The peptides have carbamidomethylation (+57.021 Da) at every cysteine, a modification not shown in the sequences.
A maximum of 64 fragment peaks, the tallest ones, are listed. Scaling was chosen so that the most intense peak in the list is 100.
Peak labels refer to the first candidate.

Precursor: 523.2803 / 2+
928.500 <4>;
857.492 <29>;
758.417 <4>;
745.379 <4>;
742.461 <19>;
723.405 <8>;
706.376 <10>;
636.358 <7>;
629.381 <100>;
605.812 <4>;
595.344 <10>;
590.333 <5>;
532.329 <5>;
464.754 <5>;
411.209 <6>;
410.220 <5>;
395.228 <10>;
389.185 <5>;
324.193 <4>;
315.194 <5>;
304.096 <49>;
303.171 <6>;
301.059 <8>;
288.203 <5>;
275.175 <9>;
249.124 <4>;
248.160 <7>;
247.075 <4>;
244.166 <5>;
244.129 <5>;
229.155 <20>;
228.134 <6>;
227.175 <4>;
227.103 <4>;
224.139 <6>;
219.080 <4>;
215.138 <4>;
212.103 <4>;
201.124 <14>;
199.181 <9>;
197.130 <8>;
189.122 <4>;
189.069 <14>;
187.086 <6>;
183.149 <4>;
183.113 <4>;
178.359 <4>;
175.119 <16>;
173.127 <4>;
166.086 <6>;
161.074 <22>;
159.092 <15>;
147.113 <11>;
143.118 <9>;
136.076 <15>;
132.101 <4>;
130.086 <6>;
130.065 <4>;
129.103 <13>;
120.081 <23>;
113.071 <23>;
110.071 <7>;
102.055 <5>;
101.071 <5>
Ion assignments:
175.12	y1+ +R
288.20	y2+ +I
532.33	y4+ +LM
629.38	y5+ +P
315.19	y5++
742.46	y6+ +L
857.49	y7+ +D
189.07	b2+ +GM
304.10	b3+ +D
161.07	a2+
219.08	internal MD-CO
247.08	internal MD
Sequence: GMDLPLMIR - 99%
PTMs: none
Molecular formula: C45H80N12O12S2
Theoretical neutral mass: 1044.5460 Da
Precursor error: +0.0 ppm
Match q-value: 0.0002
Protein match: 7-cyano-7-deazaguanine synthase (queC, Q9KS93)
Residues: 148-156
Neutral mass: 1044.546 Da
Stretches of unproven order: G1-M2, L6-M7

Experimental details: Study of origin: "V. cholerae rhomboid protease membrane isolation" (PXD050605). Species of origin: Vibrio cholerae O1 biovar El Tor str. N16961. The sample: strain: N16961; material: membrane fraction; fraction: gel band 10. The peptides result from digestion with trypsin. The instrument in this experiment was Orbitrap Fusion Lumos.